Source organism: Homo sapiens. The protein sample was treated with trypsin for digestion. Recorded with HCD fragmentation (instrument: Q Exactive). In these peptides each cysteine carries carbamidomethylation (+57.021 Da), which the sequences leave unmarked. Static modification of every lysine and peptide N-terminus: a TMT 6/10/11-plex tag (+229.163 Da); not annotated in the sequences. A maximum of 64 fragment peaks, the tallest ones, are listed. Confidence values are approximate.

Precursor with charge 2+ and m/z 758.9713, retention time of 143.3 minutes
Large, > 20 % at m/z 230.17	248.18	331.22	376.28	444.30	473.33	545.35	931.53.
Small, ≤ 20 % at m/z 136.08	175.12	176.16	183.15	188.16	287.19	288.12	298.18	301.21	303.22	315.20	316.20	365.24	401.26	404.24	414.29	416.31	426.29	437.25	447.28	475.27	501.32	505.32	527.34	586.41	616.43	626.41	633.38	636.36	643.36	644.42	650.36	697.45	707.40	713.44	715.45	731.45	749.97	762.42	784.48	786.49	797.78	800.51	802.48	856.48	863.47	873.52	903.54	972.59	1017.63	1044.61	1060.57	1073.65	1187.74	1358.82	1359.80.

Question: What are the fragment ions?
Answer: 376.28 [y1], 473.33 [y2], 586.41 [y3], 715.45 [y4], 786.49 [y5], 873.52 [y6], 972.59 [y7], 1073.65 [y8], 331.22 [b1], 444.30 [b2], 545.35 [b3], 644.42 [b4], 731.45 [b5], 802.48 [b6], 931.53 [b7], 1044.61 [b8], 697.45 [y4-H2O], 426.29 [b2-H2O], 527.34 [b3-H2O], 626.41 [b4-H2O], 713.44 [b5-H2O], 784.48 [b6-H2O], 303.22 [a1], 416.31 [a2], 616.43 [a4], 903.54 [a7], 749.97 [parent-H2O^2], 288.12 [internal SAE], 230.17 [cleaved tag]

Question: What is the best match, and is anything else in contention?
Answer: TITVSAELPK (very strong)

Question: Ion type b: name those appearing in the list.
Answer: b1, b2, b3, b4, b5, b6, b7 and b8.

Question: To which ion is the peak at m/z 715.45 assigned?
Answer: m/z 715.45 is labelled y4, which refers to the last 4 residues (ELPK), charge 1+.

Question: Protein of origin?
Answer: Cell adhesion molecule CEACAM5 (CEACAM5, P06731), residues 493 to 502.